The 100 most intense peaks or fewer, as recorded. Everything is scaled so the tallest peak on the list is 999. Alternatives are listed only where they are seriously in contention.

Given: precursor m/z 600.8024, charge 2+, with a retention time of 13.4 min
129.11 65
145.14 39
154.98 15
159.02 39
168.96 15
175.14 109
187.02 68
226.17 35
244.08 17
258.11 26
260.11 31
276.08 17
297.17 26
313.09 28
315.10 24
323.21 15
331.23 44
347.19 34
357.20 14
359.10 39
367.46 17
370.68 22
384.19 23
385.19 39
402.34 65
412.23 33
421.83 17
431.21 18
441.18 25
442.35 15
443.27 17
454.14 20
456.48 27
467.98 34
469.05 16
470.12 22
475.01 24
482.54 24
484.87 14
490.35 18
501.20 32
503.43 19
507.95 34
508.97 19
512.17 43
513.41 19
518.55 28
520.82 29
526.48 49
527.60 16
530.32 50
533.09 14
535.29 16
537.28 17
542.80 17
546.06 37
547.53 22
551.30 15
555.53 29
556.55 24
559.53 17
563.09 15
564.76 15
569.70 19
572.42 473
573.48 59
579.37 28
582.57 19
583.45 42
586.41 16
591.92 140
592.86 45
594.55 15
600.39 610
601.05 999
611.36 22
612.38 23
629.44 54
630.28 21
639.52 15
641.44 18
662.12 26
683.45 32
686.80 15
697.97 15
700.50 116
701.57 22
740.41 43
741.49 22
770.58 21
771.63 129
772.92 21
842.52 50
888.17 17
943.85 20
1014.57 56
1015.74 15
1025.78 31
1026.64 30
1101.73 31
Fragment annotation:
m/z 175.14: y1
m/z 347.19: y3
m/z 572.42: y5
m/z 700.50: y6
m/z 771.63: y7
m/z 842.52: y8
m/z 1014.57: y10
m/z 1101.73: y11
m/z 187.02: b2
m/z 244.08: b3
m/z 359.10: b4
m/z 501.20: b6
m/z 629.44: b7
m/z 683.45: y6-NH3
m/z 226.17: b3-H2O
m/z 412.23: b5-H2O
m/z 611.36: b7-H2O
m/z 612.38: b7-NH3
m/z 159.02: a2
m/z 331.23: a4
m/z 402.34: a5
m/z 591.92: precursor-H2O(2+)
m/z 573.48: y5 iso1
m/z 630.28: b7 iso1
m/z 701.57: y6 iso1
m/z 1015.74: y10 iso1
Sequence: VSGN[+0.9840]AAQPQATR (0.99)
Modified residues: deamidation on N4
Calculated mass: 1199.5895 Da
Precursor error: +0.7 ppm
Protein: Chaperone protein ClpB (clpB, B7L2I0)
Location: 74-85
Protein's organism: Methylorubrum extorquens
Residues whose order the peaks leave open: P8-Q9, A10-T11

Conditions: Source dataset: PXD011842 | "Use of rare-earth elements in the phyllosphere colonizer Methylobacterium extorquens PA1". The analysed material came from Methylorubrum extorquens PA1. Conditions of this sample: strain: PA1; material: bacterial cells. The digestion used trypsin. Fragment spectra were generated by HCD and measured on Orbitrap Fusion. Fragments were measured at unit resolution, so match them within 0.5 m/z.